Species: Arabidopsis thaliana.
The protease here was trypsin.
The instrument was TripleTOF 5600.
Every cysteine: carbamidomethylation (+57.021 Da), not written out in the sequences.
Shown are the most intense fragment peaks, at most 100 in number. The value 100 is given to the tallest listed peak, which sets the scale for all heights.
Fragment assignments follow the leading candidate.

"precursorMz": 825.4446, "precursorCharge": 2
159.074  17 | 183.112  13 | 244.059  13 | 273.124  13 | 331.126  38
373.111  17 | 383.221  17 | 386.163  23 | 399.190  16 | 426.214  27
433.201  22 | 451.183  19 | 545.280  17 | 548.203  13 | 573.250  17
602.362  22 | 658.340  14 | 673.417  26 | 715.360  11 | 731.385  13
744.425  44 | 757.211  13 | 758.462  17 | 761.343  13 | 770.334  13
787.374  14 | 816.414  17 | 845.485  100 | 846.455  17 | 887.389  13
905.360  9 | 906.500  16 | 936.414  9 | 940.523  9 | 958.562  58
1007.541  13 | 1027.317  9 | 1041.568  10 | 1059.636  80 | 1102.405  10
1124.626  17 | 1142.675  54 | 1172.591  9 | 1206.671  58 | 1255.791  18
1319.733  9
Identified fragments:
mz,ion
602.36,y6+
744.43,y8+
845.49,y9+
958.56,y10+
1059.64,y11+
1206.67,y12+
1319.73,y13+
159.07,b2+
331.13,b4+
787.37,b8-H2O+
816.41,precursor-H2O++
Best hit: SAGDIM(+15.99)TLTAAAATALR
Probability correct: 99%
Mods: oxidation on M6
Share of listed intensity explained: 45%
Backbone bonds with an ion: 8 of 16
Measured neutral mass: 1648.875 Da
Order not shown by the fragments: S1-A2, G3-D4, A12-R17